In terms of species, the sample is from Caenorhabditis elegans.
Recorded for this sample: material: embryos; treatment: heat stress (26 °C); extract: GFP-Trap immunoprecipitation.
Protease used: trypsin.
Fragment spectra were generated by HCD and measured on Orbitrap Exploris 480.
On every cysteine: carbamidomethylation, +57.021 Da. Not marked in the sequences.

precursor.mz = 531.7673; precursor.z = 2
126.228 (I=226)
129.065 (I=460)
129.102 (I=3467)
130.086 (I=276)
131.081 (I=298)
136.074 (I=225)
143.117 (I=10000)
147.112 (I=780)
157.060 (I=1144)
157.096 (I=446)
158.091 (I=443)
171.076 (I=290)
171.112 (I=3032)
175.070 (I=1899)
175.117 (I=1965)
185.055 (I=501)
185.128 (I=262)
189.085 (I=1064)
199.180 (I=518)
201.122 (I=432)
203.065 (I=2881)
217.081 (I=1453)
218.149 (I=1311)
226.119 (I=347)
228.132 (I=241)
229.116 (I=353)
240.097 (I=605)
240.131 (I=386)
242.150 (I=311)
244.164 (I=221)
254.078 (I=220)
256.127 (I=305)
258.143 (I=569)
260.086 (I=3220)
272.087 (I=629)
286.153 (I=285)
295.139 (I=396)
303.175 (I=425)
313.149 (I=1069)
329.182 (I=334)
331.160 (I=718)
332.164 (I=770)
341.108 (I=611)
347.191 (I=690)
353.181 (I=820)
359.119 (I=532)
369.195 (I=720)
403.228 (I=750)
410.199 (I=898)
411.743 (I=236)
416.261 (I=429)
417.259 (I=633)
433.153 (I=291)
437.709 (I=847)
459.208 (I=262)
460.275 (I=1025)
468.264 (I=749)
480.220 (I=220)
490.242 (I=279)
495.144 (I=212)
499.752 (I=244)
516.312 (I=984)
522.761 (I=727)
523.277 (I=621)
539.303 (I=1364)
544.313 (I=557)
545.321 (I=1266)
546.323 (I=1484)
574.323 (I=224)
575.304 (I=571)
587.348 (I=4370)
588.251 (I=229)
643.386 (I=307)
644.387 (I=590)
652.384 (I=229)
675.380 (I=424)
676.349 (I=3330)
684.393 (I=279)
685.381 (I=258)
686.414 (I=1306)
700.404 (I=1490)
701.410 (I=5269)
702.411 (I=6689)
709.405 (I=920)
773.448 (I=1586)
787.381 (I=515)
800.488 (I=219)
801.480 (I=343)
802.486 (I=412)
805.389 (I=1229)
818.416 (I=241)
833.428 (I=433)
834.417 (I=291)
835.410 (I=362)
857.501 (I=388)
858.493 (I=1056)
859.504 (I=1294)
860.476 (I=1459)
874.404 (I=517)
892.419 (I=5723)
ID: GLSETDLEAK, 0.99
Formula: C44H75N11O19; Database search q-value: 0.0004; Source protein: Cullin-2 (cul-2, Q17390)
Labelled peaks:
y1: 147.112
y2: 218.149
y3: 347.191
y4: 460.275
y5: 575.304
y6: 676.349
y7: 805.389
y8: 892.419
b2: 171.112
b3: 258.143
y1-H2O: 129.102
y1-NH3: 130.086
y2-NH3: 201.122
y3-H2O: 329.182
y7-H2O: 787.381
y8-H2O: 874.404
y8-H2O²⁺: 437.709
b3-H2O: 240.131
a2: 143.117
prec-H2O²⁺: 522.761
int SETD: 433.153
int ETDL: 459.208